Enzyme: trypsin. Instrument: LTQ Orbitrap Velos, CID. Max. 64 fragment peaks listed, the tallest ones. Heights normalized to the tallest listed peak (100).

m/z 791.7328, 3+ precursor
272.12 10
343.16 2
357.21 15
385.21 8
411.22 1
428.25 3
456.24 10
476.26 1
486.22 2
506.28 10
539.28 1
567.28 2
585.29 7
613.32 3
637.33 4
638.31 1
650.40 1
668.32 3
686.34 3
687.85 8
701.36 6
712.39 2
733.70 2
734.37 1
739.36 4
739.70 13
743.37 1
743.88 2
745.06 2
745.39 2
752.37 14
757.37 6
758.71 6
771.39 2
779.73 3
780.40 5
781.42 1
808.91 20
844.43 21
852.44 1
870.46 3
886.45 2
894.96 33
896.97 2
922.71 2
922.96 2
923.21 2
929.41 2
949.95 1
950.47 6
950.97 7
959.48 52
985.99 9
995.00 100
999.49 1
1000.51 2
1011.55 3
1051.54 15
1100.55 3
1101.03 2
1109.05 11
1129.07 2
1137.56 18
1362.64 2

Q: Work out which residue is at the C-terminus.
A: R, arginine.

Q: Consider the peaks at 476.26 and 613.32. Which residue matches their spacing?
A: The separation is 137.06, consistent with histidine (H) at residue mass 137.06.

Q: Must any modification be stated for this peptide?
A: Yes. Modification(s): deamidation on Q10 and deamidation on N13.

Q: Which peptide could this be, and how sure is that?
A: VGDIAETAIQ[+0.9840]TFN[+0.9840]GNKVHLGMR, probability 99%

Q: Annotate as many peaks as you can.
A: 995.00 (y18++) | 959.48 (y17++) | 894.96 (y16++) | 844.43 (y15++) | 808.91 (y14++) | 1137.56 (y21++) | 357.21 (a4) | 1051.54 (y19++) | 752.37 (y13++) | 739.70 (y20+++) | 1109.05 (y20++) | 272.12 (b3) | 456.24 (b5) | 506.28 (y9++) | 985.99 (y18-H2O++) | 687.85 (y12++) | 385.21 (b4) | 950.97 (y17-NH3++) | 585.29 (b6) | 758.71 (y21+++) | 757.37 (b8) | 950.47 (y17-H2O++) | 701.36 (y19+++) | 739.36 (b8-H2O) | 637.33 (y11++) | 613.32 (y5) | 686.34 (b7) | 668.32 (b7-H2O) | 428.25 (a5) | 1011.55 (y9) | 1100.55 (b11) | 870.46 (b9) | 567.28 (b6-H2O) | 712.39 (y6) | 1362.64 (b13) | 886.45 (y16-NH3++) | 852.44 (b9-H2O) | 999.49 (b10) | 743.37 (y13-H2O++) | 476.26 (y4)